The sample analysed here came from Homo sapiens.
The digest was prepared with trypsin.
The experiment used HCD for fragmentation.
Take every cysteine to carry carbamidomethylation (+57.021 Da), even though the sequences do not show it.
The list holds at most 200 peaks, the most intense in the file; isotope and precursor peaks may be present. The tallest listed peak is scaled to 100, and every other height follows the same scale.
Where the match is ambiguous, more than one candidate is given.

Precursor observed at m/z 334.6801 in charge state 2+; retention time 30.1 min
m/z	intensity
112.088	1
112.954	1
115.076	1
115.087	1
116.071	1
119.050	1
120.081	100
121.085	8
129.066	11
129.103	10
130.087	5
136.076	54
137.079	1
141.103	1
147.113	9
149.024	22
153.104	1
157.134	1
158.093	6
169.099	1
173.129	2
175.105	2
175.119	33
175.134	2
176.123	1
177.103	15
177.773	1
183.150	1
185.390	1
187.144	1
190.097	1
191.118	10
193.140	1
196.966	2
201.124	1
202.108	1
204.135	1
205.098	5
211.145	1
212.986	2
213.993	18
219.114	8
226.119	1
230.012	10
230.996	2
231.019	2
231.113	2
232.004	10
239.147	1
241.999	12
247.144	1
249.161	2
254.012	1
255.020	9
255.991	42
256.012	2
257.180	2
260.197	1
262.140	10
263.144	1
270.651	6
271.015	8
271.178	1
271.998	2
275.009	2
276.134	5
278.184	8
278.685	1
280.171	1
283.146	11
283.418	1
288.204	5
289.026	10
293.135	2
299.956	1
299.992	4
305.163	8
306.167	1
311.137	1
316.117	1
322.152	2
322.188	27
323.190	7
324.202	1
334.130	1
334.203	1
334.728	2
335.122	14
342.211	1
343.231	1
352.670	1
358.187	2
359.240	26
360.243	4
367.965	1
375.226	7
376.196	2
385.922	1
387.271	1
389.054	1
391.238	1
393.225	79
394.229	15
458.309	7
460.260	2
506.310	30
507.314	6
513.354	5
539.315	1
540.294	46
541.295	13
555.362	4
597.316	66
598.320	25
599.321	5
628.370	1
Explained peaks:
| m/z | ion |
|---|---|
| 112.088 | imm(R-NH3) |
| 120.081 | imm(F) |
| 121.085 | imm(F) isotope |
| 129.066 | b2 |
| 158.093 | y1-NH3 |
| 175.119 | y1 |
| 176.123 | y1 isotope |
| 177.103 | int(GF-CO) |
| 191.118 | int(FA-CO) |
| 205.098 | int(GF) |
| 219.114 | int(FA) |
| 262.140 | y4-NH3^2+ |
| 270.651 | y4^2+ |
| 276.134 | b3 |
| 305.163 | y2-NH3 |
| 306.167 | y2-NH3 isotope |
| 322.188 | y2 |
| 323.190 | y2 isotope |
| 376.196 | y3-NH3 |
| 393.225 | y3 |
| 394.229 | y3 isotope |
| 540.294 | y4 |
| 541.295 | y4 isotope |
| 597.316 | y5 |
| 598.320 | y5 isotope |
| 599.321 | y5 2nd isotope |
Sequences that fit: {"AGFAFR": 0.95}
Molecular formula: C32H45N9O7
Calculated monoisotopic mass: 667.3442 Da
Precursor mass error: +2.2 ppm
Explained intensity: 54%
Protein match: Unconventional myosin-Id (MYO1D, O94832)
Organism: Homo sapiens
Neutral mass: 667.346 Da